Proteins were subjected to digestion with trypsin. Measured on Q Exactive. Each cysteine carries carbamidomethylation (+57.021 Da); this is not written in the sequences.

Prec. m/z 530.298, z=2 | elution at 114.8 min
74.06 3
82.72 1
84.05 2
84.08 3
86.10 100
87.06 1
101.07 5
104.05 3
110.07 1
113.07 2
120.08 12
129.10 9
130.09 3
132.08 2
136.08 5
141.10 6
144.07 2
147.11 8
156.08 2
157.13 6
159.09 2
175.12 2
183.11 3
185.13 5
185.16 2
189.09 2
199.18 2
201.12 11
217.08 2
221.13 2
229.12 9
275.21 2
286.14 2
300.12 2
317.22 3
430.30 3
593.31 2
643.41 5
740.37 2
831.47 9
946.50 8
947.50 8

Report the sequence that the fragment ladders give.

Precursor m/z = 530.298, charge = 2+, neutral mass = 1058.581 Da.

The y series is read from the C-terminus and starts from water plus a proton (19.018):
y1 147.11: +128.09 = K
y3 317.22: +170.11 = a gap, perhaps A + V, or G + L/I
y4 430.30: +113.08 = L/I
y6 643.41: +213.11 = a gap, perhaps G + R, or N + V
y8 831.47: +188.06 = a gap, perhaps G + M, or S + T
y9 946.50: +115.03 = D
How far from the last y ion to MH+? 113.09 = L/I

b series, read from the N-terminus, starting from a proton (1.007):
b2 229.12: +228.11 = a gap, perhaps D + L/I, or E + V, or M + P
b3 286.14: +57.02 = G

b 286.14 plus y 643.41 differs from the neutral mass plus two protons by 131.05 = M

From these steps alone: LDGM[213.11 Da]L[170.11 Da]K. Each L may be isoleucine.

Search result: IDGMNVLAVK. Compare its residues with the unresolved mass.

213.11: NV, 213.111 by calculation
170.11: AV, 170.106 by calculation
The whole peptide comes to 1058.579 Da, against 1058.581 measured.

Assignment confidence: confident, 99%
Ions assigned: {"86.10": "imm L/I", "201.12": "a2", "129.10": "y1-H2O", "831.47": "y8", "229.12": "b2", "947.50": "y9+i", "147.11": "y1", "946.50": "y9", "157.13": "int. LA-CO", "185.13": "int. LA", "643.41": "y6", "317.22": "y3", "130.09": "y1-NH3", "430.30": "y4", "84.08": "imm K-NH3", "104.05": "imm M", "286.14": "b3", "87.06": "imm N"}